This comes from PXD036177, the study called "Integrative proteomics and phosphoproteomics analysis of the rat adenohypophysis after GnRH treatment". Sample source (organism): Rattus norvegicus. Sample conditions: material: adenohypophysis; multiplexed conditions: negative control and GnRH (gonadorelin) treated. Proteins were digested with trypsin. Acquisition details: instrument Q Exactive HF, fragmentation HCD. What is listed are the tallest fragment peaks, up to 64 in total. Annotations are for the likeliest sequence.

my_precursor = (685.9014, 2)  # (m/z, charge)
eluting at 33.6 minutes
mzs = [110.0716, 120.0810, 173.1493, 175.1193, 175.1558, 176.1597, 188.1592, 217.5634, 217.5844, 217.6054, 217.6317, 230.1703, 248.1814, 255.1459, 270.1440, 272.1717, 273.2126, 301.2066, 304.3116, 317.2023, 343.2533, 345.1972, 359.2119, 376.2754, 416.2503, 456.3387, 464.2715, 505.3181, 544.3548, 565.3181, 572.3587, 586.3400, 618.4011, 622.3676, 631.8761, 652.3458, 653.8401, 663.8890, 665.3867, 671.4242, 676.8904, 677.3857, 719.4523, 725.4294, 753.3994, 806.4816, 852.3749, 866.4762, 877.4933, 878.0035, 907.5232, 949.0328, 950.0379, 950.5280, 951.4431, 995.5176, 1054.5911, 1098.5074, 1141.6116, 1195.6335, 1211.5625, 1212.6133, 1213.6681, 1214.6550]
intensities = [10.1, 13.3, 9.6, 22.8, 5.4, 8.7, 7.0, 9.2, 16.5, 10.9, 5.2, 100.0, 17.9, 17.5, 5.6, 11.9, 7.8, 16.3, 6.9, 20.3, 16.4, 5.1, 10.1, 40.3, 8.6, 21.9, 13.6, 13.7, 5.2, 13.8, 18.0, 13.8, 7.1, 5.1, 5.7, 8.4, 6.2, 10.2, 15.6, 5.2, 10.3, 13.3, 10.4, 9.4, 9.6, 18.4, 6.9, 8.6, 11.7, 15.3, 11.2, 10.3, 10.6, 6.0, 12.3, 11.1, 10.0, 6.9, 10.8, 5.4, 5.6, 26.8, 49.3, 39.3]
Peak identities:
y1 +K(tmt) 376.28
y2 +E 505.32
y3 +L 618.40
y4 +T 719.45
y5 +S 806.48
y6 +T 907.52
y7 +F 1054.59
b1 +(tmt)-S 317.20
b2 +F 464.27
b3 +T 565.32
b4 +S 652.35
b5 +T 753.40
b6 +L 866.48
b7 +E 995.52
prec-H2O(2+) 676.89
prec-NH3(2+) 677.39
F immonium 120.08
cleaved tag 230.17
Matches:
- (tmt)-SFTSTLEK(tmt) (99%)
Theoretical neutral mass: 1369.7859 Da | Precursor mass error: +1.7 ppm | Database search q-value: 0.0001 | From protein: RIKEN cDNA 2510039O18 gene like (2510039O18Rikl, A0A8I5ZM35) | Location: 231-238 | Residues the ladder does not order: none